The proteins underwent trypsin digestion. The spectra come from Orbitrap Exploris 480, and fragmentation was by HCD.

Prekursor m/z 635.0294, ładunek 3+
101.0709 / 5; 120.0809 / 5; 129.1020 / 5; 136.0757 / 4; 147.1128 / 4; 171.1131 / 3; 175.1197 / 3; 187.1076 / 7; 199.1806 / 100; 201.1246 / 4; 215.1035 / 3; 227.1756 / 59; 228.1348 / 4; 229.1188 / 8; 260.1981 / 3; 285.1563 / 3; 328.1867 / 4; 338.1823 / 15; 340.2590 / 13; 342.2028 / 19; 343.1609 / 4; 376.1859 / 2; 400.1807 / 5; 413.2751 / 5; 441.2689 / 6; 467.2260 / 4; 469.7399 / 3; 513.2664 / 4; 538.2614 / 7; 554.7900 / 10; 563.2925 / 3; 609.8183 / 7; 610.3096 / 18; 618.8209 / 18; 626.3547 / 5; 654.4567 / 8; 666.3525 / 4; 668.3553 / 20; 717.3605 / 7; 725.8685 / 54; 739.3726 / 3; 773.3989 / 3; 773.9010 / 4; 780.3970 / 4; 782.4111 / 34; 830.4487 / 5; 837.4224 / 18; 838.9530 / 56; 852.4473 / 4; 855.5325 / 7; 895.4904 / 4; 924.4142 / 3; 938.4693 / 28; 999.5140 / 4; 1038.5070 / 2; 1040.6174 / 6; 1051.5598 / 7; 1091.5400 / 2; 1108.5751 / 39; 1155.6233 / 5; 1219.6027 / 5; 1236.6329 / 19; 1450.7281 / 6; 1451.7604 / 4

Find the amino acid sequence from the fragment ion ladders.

The neutral mass calculated from the precursor m/z 635.0294 and charge 3+ is 1902.066 Da.

y series, C-terminal residue first, counted from water plus a proton (19.018):
y1 175.1197: +156.1019 = R
y2 338.1823: +163.0626 = Y
y3 467.2260: +129.0437 = E
y4 538.2614: +71.0354 = A
y5 666.3525: +128.0911 = K
y6 780.3970: +114.0445 = N
y7 837.4224: +57.0254 = G
y8 938.4693: +101.0469 = T
y9 1051.5598: +113.0905 = L/I
y10 1108.5751: +57.0153 = G
y11 1236.6329: +128.0578 = Q
y13 1450.7281: +214.0952 = a gap consistent with D + V
From the final y ion to the full peptide (MH+): 452.35 = a gap, left open

b series, read from the N-terminus, starting from a proton (1.007):
b2 227.1756: +226.1683 = a gap consistent with L/I + L/I
b3 340.2590: +113.0834 = L/I

From b 340.2590, y 1450.7281 and the neutral mass: 113.09 = L/I

That gives [226.1683 Da]LL[214.0952 Da]QGLTGNKAEYR; these steps do not settle the rest. L = Leu or Ile.

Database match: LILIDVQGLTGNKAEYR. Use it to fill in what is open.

LI weighs 226.168, for the gap of 226.1683.
DV weighs 214.095, for the gap of 214.0952.
Total: 1902.057 Da calculated, 1902.066 Da from the precursor.

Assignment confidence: confident
Labelled peaks: 199.18 a2 | 227.18 b2 | 838.95 y15^2 | 725.87 y13^2 | 1108.58 y10 | 782.41 y14^2 | 938.47 y8 | 668.36 y12^2 | 1236.63 y11 | 342.20 internal LID | 837.42 y7 | 618.82 y11^2 | 610.31 y11-NH3^2 | 338.18 y2 | 340.26 b3 | 554.79 y10^2 | 229.12 internal ID | 1051.56 y9 | 187.11 internal DV-CO | 538.26 y4 | 609.82 y11-H2O^2 | 717.36 y13-NH3^2 | 441.27 internal LIDV | 1450.73 y13 | 101.07 immonium Q | 400.18 internal DVQG | 1219.60 y11-NH3 | 773.90 y14-NH3^2 | 666.35 y5 | 895.49 y16^2 | 328.19 internal IDV | 136.08 immonium Y | 467.23 y3 | 201.12 internal ID-CO | 343.16 internal DVQ | 780.40 y6 | 228.13 internal VQ | 175.12 y1 | 171.11 internal GL | 215.10 internal DV | 285.16 internal VQG | 469.74 y8^2 | 773.40 y14-H2O^2 | 1091.54 y10-NH3